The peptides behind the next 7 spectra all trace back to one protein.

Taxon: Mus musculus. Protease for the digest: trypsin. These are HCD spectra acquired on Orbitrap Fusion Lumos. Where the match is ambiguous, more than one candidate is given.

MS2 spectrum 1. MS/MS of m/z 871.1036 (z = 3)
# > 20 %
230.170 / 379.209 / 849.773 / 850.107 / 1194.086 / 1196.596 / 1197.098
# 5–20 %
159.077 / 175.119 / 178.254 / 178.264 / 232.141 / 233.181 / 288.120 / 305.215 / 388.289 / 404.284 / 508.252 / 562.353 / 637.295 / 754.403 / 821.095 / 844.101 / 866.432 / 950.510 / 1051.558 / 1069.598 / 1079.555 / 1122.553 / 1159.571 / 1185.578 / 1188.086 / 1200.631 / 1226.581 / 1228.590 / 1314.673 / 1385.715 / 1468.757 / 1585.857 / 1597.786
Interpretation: SAETEK(tmtpro)EM(ox)ANMK(tmtpro)EEFGR (99%)
Identified fragments: 175.119 = y1; 232.141 = y2; 379.209 = y3; 508.252 = y4; 637.295 = y5; 1069.598 = y6; 1200.631 = y7; 1314.673 = y8; 1385.715 = y9; 159.077 = b2; 288.120 = b3; 950.510 = b6; 1079.555 = b7; 1226.581 = b8; 1468.757 = y10-64; 1051.558 = a7; 849.773 = prec-64^3+; 305.215 = tag ion; 850.107 = prec-64^3+ isotope

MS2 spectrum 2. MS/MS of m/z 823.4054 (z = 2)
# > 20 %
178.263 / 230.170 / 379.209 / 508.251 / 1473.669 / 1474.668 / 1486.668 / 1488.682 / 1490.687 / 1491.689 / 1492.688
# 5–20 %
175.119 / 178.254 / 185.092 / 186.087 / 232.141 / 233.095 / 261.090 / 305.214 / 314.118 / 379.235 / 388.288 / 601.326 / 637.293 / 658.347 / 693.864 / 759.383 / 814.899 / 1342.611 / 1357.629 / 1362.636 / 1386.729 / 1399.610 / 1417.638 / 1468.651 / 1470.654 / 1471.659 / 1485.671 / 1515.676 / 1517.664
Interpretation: EMANMK(tmtpro)EEFGR (99%)
Identified fragments: 175.119 = y1; 232.141 = y2; 379.209 = y3; 508.251 = y4; 637.293 = y5; 261.090 = b2; 314.118 = b3-18; 233.095 = a2; 305.214 = tag ion

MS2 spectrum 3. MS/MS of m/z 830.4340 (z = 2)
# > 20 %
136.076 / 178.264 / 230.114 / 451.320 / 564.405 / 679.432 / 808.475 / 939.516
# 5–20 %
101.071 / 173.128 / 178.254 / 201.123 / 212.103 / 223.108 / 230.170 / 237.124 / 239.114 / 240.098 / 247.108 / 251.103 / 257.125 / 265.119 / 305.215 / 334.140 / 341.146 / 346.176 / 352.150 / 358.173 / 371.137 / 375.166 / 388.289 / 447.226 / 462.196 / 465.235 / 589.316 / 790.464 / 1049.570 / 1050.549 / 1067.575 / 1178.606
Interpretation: LSYTQQMEDLK(tmtpro) (99%)
Identified fragments: 451.320 = y1; 564.405 = y2; 679.432 = y3; 808.475 = y4; 939.516 = y5; 1067.575 = y6; 201.123 = b2; 465.235 = b4; 790.464 = y4-18; 1049.570 = y6-18; 1050.549 = y6-17; 1178.606 = y7-17; 589.316 = y7-18^2+; 346.176 = b3-18; 447.226 = b4-18; 173.128 = a2; 212.103 = int. TQ-18; 223.108 = int. SY-28; 230.114 = int. TQ; 237.124 = int. YT-28; 247.108 = int. YT-18; 251.103 = int. SY; 257.125 = int. QQ; 265.119 = int. YT; 334.140 = int. SYT-18; 352.150 = int. SYT; 358.173 = int. TQQ; 101.071 = Q immonium; 136.076 = Y immonium; 305.215 = tag ion

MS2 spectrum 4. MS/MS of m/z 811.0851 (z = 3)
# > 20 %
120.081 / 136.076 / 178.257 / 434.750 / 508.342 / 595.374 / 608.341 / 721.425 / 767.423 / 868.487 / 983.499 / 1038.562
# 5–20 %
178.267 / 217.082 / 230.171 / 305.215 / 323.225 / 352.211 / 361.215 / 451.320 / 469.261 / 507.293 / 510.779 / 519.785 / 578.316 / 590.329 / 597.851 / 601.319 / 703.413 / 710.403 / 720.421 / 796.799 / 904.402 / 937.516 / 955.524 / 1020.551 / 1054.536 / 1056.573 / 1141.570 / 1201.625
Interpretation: (tmtpro)-MATLFSTYASADTGDSGK(tmtpro) (99%)
Identified fragments: 451.320 = y1; 508.342 = y2; 595.374 = y3; 710.403 = y4; 767.423 = y5; 983.499 = y7; 1054.536 = y8; 1141.570 = y9; 507.293 = b2; 608.341 = b3; 721.425 = b4; 868.487 = b5; 955.524 = b6; 1056.573 = b7; 590.329 = b3-18; 703.413 = b4-18; 937.516 = b6-18; 1038.562 = b7-18; 1201.625 = b8-18; 217.082 = int. DT; 120.081 = F immonium; 136.076 = Y immonium; 305.215 = tag ion

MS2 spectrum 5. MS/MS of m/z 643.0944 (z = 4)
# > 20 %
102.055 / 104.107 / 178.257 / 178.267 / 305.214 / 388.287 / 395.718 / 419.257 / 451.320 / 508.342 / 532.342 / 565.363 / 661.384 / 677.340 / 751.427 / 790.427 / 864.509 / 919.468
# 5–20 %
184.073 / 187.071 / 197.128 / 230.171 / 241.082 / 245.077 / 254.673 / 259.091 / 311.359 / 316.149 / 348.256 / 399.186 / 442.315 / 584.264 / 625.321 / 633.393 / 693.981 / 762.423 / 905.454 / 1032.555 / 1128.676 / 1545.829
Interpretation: (tmtpro)-NLQ(deam)EEISDLTEQLGEGGK(tmtpro) (99%)
Identified fragments: 451.320 = y1; 508.342 = y2; 254.673 = y2^2+; 565.363 = y3; 751.427 = y5; 864.509 = y6; 419.257 = b1; 532.342 = b2; 661.384 = b3; 790.427 = b4; 919.468 = b5; 1032.555 = b6; 633.393 = a3; 187.071 = int. GE; 241.082 = int. Q(deam)E-18; 259.091 = int. Q(deam)E; 316.149 = int. ISD; 102.055 = E immonium; 305.214 = tag ion

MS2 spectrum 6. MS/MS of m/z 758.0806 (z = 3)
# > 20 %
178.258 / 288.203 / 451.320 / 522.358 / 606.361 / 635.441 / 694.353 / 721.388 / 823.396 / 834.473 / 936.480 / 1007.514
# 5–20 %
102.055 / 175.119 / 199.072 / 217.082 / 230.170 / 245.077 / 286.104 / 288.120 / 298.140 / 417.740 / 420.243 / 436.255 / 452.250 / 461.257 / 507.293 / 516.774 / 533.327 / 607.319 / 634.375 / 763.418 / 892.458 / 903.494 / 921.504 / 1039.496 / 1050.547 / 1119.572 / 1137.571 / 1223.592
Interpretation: (tmtpro)-N(deam)LTEEM(ox)AGLDEIIAK(tmtpro) (99%)
Identified fragments: 451.320 = y1; 522.358 = y2; 635.441 = y3; 420.243 = b1; 533.327 = b2; 634.375 = b3; 763.418 = b4; 892.458 = b5; 1039.496 = b6; 102.055 = E immonium

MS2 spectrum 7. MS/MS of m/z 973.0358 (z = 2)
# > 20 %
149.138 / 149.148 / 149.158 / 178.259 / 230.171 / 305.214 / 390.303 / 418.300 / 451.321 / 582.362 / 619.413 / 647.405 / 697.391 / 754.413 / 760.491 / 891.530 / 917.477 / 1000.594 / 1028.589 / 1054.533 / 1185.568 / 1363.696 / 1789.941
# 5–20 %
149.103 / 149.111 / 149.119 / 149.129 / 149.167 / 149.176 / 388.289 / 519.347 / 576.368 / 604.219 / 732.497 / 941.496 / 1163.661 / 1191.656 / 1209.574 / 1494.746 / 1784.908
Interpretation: (tmtpro)-LTGAIMHYGN(deam)MK(tmtpro) (99%)
Identified fragments: 451.321 = y1; 582.362 = y2; 697.391 = y3; 754.413 = y4; 917.477 = y5; 1054.533 = y6; 1185.568 = y7; 418.300 = b1; 519.347 = b2; 576.368 = b3; 647.405 = b4; 760.491 = b5; 891.530 = b6; 1028.589 = b7; 1191.656 = b8; 1363.696 = b10; 1494.746 = b11; 390.303 = a1; 619.413 = a4; 732.497 = a5; 1000.594 = a7; 1163.661 = a8; 305.214 = tag ion

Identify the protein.
Myosin-6 (Myh6, Q02566).